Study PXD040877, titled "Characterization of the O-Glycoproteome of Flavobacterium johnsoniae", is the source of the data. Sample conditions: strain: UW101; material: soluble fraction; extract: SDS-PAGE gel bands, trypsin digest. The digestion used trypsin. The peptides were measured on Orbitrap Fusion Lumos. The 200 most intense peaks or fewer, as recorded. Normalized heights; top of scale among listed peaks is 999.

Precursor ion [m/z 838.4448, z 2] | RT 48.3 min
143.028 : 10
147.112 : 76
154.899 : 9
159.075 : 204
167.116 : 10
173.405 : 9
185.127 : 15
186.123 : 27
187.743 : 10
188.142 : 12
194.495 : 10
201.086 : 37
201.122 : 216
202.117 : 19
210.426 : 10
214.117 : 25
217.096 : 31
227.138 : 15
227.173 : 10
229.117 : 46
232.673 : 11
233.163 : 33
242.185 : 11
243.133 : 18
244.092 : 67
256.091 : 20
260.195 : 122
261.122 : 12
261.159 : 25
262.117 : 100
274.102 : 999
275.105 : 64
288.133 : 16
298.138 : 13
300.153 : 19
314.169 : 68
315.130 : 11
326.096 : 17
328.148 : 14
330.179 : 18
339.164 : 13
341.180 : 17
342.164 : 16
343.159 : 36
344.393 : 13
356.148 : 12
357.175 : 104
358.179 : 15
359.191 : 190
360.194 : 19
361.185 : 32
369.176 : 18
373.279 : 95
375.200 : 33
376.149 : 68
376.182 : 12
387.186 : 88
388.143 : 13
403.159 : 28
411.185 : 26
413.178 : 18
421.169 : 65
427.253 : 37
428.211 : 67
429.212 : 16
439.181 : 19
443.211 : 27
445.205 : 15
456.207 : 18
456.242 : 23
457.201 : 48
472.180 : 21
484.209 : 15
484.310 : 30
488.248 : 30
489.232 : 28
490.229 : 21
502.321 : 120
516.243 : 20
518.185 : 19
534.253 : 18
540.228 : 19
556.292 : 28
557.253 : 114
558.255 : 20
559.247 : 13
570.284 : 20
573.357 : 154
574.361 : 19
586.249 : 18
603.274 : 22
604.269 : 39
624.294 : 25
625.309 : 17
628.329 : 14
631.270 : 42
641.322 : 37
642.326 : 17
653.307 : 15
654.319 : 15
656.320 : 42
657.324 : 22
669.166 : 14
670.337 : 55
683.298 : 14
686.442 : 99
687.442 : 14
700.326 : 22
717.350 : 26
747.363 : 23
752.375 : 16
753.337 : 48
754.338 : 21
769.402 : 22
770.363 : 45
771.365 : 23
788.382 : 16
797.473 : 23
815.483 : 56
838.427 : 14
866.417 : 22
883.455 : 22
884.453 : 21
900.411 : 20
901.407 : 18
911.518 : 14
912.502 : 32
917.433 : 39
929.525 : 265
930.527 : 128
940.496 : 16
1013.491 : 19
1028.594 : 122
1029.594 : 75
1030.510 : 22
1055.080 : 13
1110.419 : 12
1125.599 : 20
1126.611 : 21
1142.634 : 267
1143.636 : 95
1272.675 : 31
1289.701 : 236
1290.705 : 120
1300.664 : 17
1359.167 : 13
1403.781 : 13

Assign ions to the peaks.
147.11 -> y1 +K; 260.20 -> y2 +L; 373.28 -> y3 +I; 502.32 -> y4 +E; 573.36 -> y5 +A; 686.44 -> y6 +L; 815.48 -> y7 +E; 929.53 -> y8 +N; 1028.59 -> y9 +V; 1142.63 -> y10 +N; 1289.70 -> y11 +F; 159.08 -> b2 +SA; 274.10 -> b3 +D; 387.19 -> b4 +I; 534.25 -> b5 +F; 747.36 -> b7 +NV; 242.19 -> y2-H2O; 484.31 -> y4-H2O; 797.47 -> y7-H2O; 911.52 -> y8-H2O; 912.50 -> y8-NH3; 1125.60 -> y10-NH3; 1272.68 -> y11-NH3; 256.09 -> b3-H2O; 369.18 -> b4-H2O; 516.24 -> b5-H2O; 631.27 -> b6-NH3; 359.19 -> a4; 185.13 -> internal LA; 186.12 -> internal NV-CO; 201.09 -> internal AE; 201.12 -> internal DI-CO; 214.12 -> internal NV; 227.17 -> internal IL; 229.12 -> internal DI; 233.16 -> internal IF-CO; 243.13 -> internal EL; 244.09 -> internal NE; 261.16 -> internal IF; 262.12 -> internal FN; 300.15 -> internal ADI; 314.17 -> internal ELA; 339.16 -> internal NEL-H2O; 343.16 -> internal VNE; 357.18 -> internal NEL; 361.19 -> internal FNV; 375.20 -> internal IFN; 376.18 -> internal DIF; 427.25 -> internal LAEI; 428.21 -> internal NELA; 443.21 -> internal ELAE; 456.24 -> internal VNEL; 457.20 -> internal NVNE; 490.23 -> internal DIFN; 275.11 -> b3 iso1; 358.18 -> internal NEL iso1; 360.19 -> a4 iso1; 429.21 -> internal NELA iso1; 574.36 -> y5 iso1; 687.44 -> y6 iso1; 930.53 -> y8 iso1; 1029.59 -> y9 iso1; 1126.61 -> y10-NH3 iso1; 1143.64 -> y10 iso1; 1290.71 -> y11 iso1

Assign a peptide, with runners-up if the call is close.
SADIFNVNELAEILK, confident

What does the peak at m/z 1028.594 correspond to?
m/z 1028.594, ion y9, the last 9 residues (VNELAEILK), charge 1+.